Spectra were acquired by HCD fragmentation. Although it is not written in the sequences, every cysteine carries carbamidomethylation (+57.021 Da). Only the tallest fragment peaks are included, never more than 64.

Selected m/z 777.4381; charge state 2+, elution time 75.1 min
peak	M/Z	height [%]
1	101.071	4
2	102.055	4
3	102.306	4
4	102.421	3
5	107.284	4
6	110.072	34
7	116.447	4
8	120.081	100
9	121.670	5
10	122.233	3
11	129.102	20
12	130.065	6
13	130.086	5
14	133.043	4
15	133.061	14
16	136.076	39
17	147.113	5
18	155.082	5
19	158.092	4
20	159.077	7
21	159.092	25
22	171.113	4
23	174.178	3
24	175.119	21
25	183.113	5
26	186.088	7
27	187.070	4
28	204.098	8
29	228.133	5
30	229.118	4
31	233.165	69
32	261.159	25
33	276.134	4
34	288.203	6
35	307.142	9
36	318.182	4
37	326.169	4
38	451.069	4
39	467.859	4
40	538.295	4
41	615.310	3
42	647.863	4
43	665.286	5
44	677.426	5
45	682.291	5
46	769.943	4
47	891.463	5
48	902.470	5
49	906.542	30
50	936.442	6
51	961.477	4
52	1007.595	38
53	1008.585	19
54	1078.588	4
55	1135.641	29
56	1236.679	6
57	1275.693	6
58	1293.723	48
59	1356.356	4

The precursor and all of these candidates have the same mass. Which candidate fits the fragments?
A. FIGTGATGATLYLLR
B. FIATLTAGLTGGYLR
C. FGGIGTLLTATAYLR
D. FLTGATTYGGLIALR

Option A. b and y ions with a match: 10 for A, 4 for B, 2 for C and 5 for D.

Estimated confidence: 99%
Peaks accounted for: 120.08 [Imm-F] | 136.08 [Imm-Y] | 158.09 [y1-NH3] | 159.08 [GT internal] | 171.11 [IG internal] | 175.12 [y1] | 233.17 [a2] | 261.16 [b2] | 288.20 [y2] | 318.18 [b3] | 677.43 [y5] | 906.54 [y8] | 1007.60 [y9] | 1135.64 [y11] | 1236.68 [y12] | 1275.69 [y13-H2O] | 1293.72 [y13]